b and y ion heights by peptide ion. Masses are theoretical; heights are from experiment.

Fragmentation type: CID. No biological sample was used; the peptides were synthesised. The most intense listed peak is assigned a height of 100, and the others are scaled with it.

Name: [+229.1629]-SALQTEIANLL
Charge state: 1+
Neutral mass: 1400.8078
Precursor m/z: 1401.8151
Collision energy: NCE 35
501.323;4 = b3
629.382;9 = b4
730.430;8 = b5
859.472;36 = b6
972.556;39 = b7
1043.593;35 = b8
1157.636;46 = b9
1270.720;100 = b10

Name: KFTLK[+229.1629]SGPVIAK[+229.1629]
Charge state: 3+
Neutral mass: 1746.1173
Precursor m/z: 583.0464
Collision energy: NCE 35
330.236;1 = y4²⁺
376.276;21 = y1
377.218;9 = b3
447.313;27 = y2
450.789;4 = y7²⁺
467.800;4 = b6²⁺
490.302;6 = b4
496.311;2 = b7²⁺
544.837;100 = b8²⁺
560.397;11 = y3
594.371;5 = b9²⁺
629.418;10 = y8²⁺
650.913;23 = b10²⁺
659.465;8 = y4
685.960;7 = y9²⁺
686.432;3 = b11²⁺
810.018;3 = y11²⁺
847.560;2 = b5
900.572;1 = y7
991.614;2 = b7

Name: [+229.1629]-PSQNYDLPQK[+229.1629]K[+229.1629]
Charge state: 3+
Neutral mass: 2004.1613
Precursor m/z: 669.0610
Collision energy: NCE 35
367.270;1 = y2²⁺
376.276;5 = y1
414.255;2 = b2
431.300;2 = y3²⁺
479.826;19 = y4²⁺
536.368;100 = y5²⁺
542.314;5 = b3
593.882;3 = y6²⁺
656.357;2 = b4
732.435;3 = y8²⁺
733.534;3 = y2
815.454;6 = b10²⁺
819.420;2 = b5
839.980;2 = y10²⁺
861.592;1 = y3
934.447;46 = b6
958.645;10 = y4
1047.531;7 = b7
1071.729;3 = y5

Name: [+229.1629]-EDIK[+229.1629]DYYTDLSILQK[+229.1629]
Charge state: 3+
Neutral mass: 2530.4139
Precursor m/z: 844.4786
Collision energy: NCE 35
309.213;2 = y3²⁺
359.213;6 = b1
365.755;2 = y4²⁺
376.276;52 = y1
409.271;1 = y5²⁺
465.813;2 = y6²⁺
472.794;6 = b4²⁺
474.240;23 = b2
504.334;32 = y2
523.326;3 = y7²⁺
530.308;80 = b5²⁺
573.850;9 = y8²⁺
587.324;14 = b3
611.840;11 = b6²⁺
617.418;59 = y3
655.382;5 = y9²⁺
693.371;16 = b7²⁺
730.502;28 = y4
743.895;11 = b8²⁺
794.427;26 = y11²⁺
801.409;100 = b9²⁺
817.534;68 = y5
857.951;19 = b10²⁺
901.467;43 = b11²⁺
930.619;36 = y6
944.582;7 = b4
958.009;24 = b12²⁺
973.056;5 = y12²⁺
1014.551;37 = b13²⁺
1029.598;28 = y13²⁺
1045.646;12 = y7
1059.609;17 = b5
1078.580;28 = b14²⁺
1087.111;9 = y14²⁺
1146.693;13 = y8
1222.672;6 = b6
1309.756;8 = y9
1472.820;17 = y10
1587.847;1 = y11

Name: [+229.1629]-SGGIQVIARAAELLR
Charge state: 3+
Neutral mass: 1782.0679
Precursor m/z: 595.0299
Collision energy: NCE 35
175.119;5 = y1
288.203;1 = y2
317.202;1 = b1
374.224;1 = b2
401.287;17 = y3
414.756;1 = y7²⁺
431.245;8 = b3
450.275;1 = y8²⁺
506.817;2 = y9²⁺
530.330;5 = y4
544.329;11 = b4
556.343;18 = b9²⁺
601.367;4 = y5
620.380;2 = y11²⁺
627.380;10 = b11²⁺
672.404;38 = y6
676.922;1 = y12²⁺
691.901;100 = b12²⁺
705.433;3 = y13²⁺
733.944;15 = y14²⁺
748.443;86 = b13²⁺
771.456;19 = b6
804.985;60 = b14²⁺
828.505;1 = y7
884.540;5 = b7
955.577;2 = b8

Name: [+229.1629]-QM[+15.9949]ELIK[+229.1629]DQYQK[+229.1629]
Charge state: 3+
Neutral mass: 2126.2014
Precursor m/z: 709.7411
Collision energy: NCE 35
634.307;100 = b3
666.883;67 = b7²⁺
667.398;67 = y3
690.916;17 = y7²⁺
747.391;33 = b4
795.456;67 = y4
812.444;17 = b9²⁺
885.497;17 = y10²⁺

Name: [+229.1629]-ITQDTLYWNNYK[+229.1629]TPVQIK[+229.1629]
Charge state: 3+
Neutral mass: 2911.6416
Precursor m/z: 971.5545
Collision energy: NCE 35
343.254;18 = b1
358.747;2 = y4²⁺
376.276;36 = y1
407.273;1 = y5²⁺
444.302;7 = b2
457.797;5 = y6²⁺
489.360;21 = y2
572.361;10 = b3
617.418;26 = y3
636.426;21 = y7²⁺
687.387;69 = b4
716.487;9 = y4
717.958;23 = y8²⁺
774.979;25 = y9²⁺
788.435;23 = b5
813.540;100 = y5
832.001;24 = y10²⁺
901.519;32 = b6
914.587;53 = y6
925.040;28 = y11²⁺
1000.038;84 = b12²⁺
1006.572;25 = y12²⁺
1050.562;76 = b13²⁺
1063.114;8 = y13²⁺
1064.583;36 = b7
1099.088;6 = b14²⁺
1113.638;83 = y14²⁺
1148.623;15 = b15²⁺
1171.151;18 = y15²⁺
1212.652;40 = b16²⁺
1235.181;9 = y16²⁺
1250.662;13 = b8
1269.194;20 = b17²⁺
1271.845;16 = y7
1285.705;59 = y17²⁺
1364.705;10 = b9
1434.908;2 = y8
1478.748;10 = b10
1548.951;2 = y9
1641.811;9 = b11
1662.994;5 = y10
1849.074;3 = y11
1999.069;2 = b12

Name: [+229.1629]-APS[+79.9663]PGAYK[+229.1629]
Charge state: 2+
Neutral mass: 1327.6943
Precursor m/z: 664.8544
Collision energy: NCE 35
301.207;25 = b1
376.276;7 = y1
466.228;6 = y6²⁺
514.754;4 = y7²⁺
539.339;8 = y2
565.258;7 = b3
610.376;3 = y3
719.333;2 = b5
764.450;100 = y5
790.370;4 = b6
931.449;11 = y6
953.433;3 = b7
1028.502;16 = y7

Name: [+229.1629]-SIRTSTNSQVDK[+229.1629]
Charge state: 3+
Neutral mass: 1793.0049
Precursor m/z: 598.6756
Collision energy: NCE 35
293.697;3 = b3²⁺
317.202;2 = b1
344.221;1 = b4²⁺
359.718;2 = y4²⁺
376.276;61 = y1
387.737;2 = b5²⁺
430.286;4 = b2
438.261;2 = b6²⁺
491.303;35 = y2
495.283;10 = b7²⁺
510.780;2 = y7²⁺
538.799;11 = b8²⁺
554.296;5 = y8²⁺
586.387;7 = b3
590.371;33 = y3
602.828;14 = b9²⁺
604.820;1 = y9²⁺
652.362;15 = b10²⁺
682.870;3 = y10²⁺
687.435;1 = b4
709.875;100 = b11²⁺
718.430;16 = y4
739.412;6 = y11²⁺
774.467;3 = b5
805.462;8 = y5
875.515;1 = b6
919.505;2 = y6
989.558;3 = b7
1076.590;2 = b8
1204.648;2 = b9
1303.717;1 = b10
1418.744;1 = b11

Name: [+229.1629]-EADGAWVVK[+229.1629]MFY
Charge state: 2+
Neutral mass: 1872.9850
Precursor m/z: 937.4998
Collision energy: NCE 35
359.213;7 = b1
430.250;5 = b2
545.277;43 = b3
602.298;6 = b4
636.854;1 = y8²⁺
673.335;11 = b5
707.908;69 = b9²⁺
758.397;1 = y11²⁺
773.429;31 = b10²⁺
817.448;16 = y4
846.963;100 = b11²⁺
859.415;16 = b6
916.516;14 = y5
958.483;12 = b7
1015.585;10 = y6
1057.552;11 = b8
1201.664;10 = y7
1272.701;2 = y8
1329.723;41 = y9
1444.750;4 = y10
1515.787;6 = y11

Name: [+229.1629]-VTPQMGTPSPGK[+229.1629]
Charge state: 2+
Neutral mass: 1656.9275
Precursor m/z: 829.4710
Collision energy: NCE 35
329.239;24 = b1
376.276;10 = y1
430.286;38 = b2
433.297;4 = y2
530.350;65 = y3
614.831;7 = y10²⁺
617.382;8 = y4
655.398;17 = b4
665.355;7 = y11²⁺
714.435;100 = y5
786.438;20 = b5
843.460;10 = b6
872.504;35 = y7
944.507;49 = b7
1003.544;18 = y8
1041.560;1 = b8
1128.592;28 = b9
1131.603;4 = y9
1228.656;84 = y10
1282.666;3 = b11
1329.703;26 = y11

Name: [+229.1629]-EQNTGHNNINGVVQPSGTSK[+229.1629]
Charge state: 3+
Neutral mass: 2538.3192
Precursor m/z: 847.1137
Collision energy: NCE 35
376.276;2 = y1
403.234;5 = y6²⁺
448.725;2 = b6²⁺
463.308;3 = y2
467.264;1 = y7²⁺
505.746;4 = b7²⁺
562.768;15 = b8²⁺
564.355;3 = y3
601.314;1 = b3
619.310;19 = b9²⁺
621.377;7 = y4
676.331;16 = b10²⁺
702.362;3 = b4
704.842;29 = b11²⁺
708.409;6 = y5
754.376;54 = b12²⁺
759.383;3 = b5
765.428;3 = y13²⁺
803.910;57 = b13²⁺
805.462;100 = y6
822.449;3 = y14²⁺
867.940;69 = b14²⁺
896.442;6 = b6
916.466;14 = b15²⁺
933.520;20 = y7
959.982;2 = b16²⁺
988.493;2 = b17²⁺
1010.485;2 = b7
1032.589;25 = y8
1039.017;3 = b18²⁺
1082.533;1 = b19²⁺
1124.528;2 = b8
1131.657;2 = y9
1188.679;5 = y10
1237.612;6 = b9
1302.721;7 = y11
1351.655;2 = b10

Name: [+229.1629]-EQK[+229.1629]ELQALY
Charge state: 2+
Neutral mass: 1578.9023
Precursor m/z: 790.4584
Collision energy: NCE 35
359.213;2 = b1
487.271;11 = b2
543.832;10 = b5²⁺
607.861;55 = b6²⁺
643.379;100 = b7²⁺
699.922;89 = b8²⁺
844.529;1 = b3
973.572;3 = b4
1086.656;4 = b5
1093.646;1 = y7
1214.714;2 = b6
1221.704;2 = y8

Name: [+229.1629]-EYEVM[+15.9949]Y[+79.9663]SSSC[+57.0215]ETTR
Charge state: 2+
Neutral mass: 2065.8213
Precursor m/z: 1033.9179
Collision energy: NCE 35
359.213;30 = b1
377.214;12 = y3
464.195;1 = y8²⁺
506.257;9 = y4
522.276;35 = b2
651.319;100 = b3
659.228;2 = y10²⁺
666.288;19 = y5
750.387;66 = b4
753.320;21 = y6
773.284;7 = y12²⁺
840.352;23 = y7
854.815;1 = y13²⁺
897.423;22 = b5
927.384;43 = y8
1140.452;19 = b6
1170.413;29 = y9
1227.484;11 = b7
1314.516;5 = b8
1317.449;28 = y10
1401.548;4 = b9
1416.517;39 = y11
1545.560;13 = y12
1561.579;3 = b10
1690.622;16 = b11
1708.623;22 = y13
1791.669;2 = b12
1892.717;3 = b13